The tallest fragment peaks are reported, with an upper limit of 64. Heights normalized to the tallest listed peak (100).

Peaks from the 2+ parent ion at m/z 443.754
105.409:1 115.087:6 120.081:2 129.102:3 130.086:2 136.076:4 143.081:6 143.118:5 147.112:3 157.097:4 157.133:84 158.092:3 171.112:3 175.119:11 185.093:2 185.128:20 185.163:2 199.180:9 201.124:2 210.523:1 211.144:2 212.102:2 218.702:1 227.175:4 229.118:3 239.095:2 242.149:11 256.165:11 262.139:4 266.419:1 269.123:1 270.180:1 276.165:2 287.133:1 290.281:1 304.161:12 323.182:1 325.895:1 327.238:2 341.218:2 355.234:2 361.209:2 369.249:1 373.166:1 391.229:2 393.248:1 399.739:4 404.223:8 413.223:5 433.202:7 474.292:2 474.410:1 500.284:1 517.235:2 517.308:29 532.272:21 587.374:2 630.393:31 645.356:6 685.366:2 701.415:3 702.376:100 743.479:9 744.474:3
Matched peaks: 175.119 is y1 +R | 304.161 is y2 +E | 433.202 is y3 +E | 532.272 is y4 +V | 645.356 is y5 +L | 323.182 is y5 2+ | 702.376 is y6 +G | 185.128 is b2 +AI | 242.149 is b3 +G | 355.234 is b4 +L | 158.092 is y1-NH3 | 287.133 is y2-NH3 | 157.133 is a2 | 327.238 is a4 | 143.118 is int(IG-CO) | 171.112 is int(IG) | 201.124 is int(VE-CO) | 229.118 is int(VE) | 270.180 is int(GLV)
First choice: AIGLVEER
Estimated confidence: 0.99
Competing matches: nothing close
Mods: none | Monoisotopic mass: 885.4920 Da | Intensity explained: 61% | Cleavages seen: 6 of 7 | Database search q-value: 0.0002

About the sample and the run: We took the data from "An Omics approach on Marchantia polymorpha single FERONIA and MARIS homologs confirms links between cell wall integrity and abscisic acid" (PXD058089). organism=Marchantia polymorpha. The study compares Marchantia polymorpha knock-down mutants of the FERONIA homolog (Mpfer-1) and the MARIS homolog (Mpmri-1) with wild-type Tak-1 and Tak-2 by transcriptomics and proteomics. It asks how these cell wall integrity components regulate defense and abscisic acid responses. The digest was prepared with trypsin. The measurements used Q Exactive Plus as the mass spectrometer and HCD for fragmentation.